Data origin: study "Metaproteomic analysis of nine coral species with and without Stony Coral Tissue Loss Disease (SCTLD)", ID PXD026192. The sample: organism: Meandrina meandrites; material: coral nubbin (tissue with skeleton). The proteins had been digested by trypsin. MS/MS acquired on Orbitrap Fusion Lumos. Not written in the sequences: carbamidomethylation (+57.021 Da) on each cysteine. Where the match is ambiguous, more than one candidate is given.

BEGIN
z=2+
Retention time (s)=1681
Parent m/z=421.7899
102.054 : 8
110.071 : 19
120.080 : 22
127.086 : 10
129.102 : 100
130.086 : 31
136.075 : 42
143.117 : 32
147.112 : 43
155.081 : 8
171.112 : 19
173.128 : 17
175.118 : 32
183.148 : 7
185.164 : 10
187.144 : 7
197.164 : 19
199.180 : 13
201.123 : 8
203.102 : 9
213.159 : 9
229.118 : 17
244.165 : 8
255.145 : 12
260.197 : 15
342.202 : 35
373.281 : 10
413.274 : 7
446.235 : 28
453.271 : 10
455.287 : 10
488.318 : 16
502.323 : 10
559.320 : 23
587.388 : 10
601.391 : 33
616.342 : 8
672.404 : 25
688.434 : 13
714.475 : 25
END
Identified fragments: 147.112 = y1 +K; 260.197 = y2 +L; 373.281 = y3 +L; 502.323 = y4 +E; 601.391 = y5 +V; 714.475 = y6 +L; 129.102 = y1-H2O; 130.086 = y1-NH3; 453.271 = b4-NH3; 413.274 = precursor-NH3²⁺; 342.202 = internal LVE; 455.287 = internal LVEL; 102.054 = imm E
Hits:
1. KLVELLK 35%
2. KIVELLK 35%
3. KIDILLK 20%
4. KLVLEIK 10%
Measured neutral mass: 841.565 Da